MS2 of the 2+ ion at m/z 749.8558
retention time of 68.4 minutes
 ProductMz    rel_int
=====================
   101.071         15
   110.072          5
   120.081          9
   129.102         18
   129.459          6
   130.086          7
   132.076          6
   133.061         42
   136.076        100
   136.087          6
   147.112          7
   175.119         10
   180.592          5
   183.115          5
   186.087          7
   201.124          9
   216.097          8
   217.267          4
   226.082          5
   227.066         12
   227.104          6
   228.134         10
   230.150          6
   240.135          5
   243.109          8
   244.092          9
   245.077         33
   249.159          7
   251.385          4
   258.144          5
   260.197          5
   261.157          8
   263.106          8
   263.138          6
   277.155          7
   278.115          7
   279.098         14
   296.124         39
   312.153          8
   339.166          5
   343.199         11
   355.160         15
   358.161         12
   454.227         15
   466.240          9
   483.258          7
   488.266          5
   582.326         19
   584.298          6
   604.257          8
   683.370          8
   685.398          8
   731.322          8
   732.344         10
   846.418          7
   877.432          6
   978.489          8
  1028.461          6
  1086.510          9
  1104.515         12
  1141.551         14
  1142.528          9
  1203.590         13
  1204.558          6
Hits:
  EDLYTKPEQVYN 99%
PTMs: none; Elemental formula: C67H99N15O24; Error: -1.1 ppm; Share of listed intensity explained: 59%; Cleavage: one end was not made by the enzyme; Residues whose order the peaks leave open: E1-D2, K6-Q9
Fragment ions:
mz,ion
101.071,imm. Q
133.061,y1
136.076,imm. Y
227.066,b2-H2O
227.104,PE internal
228.134,QV internal
230.150,TK internal
245.077,b2
249.159,LY-CO internal
263.138,VY internal
277.155,LY internal
278.115,y2-H2O
279.098,y2-NH3
296.124,y2
355.160,PEQ internal
358.161,b3
454.227,PEQV internal
483.258,KPEQ internal
604.257,b5-H2O
877.432,y7
978.489,y8
1086.510,b9-H2O
1104.515,b9
1141.551,y9
1203.590,b10

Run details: Proteins were digested with trypsin. Fragmentation was done with HCD.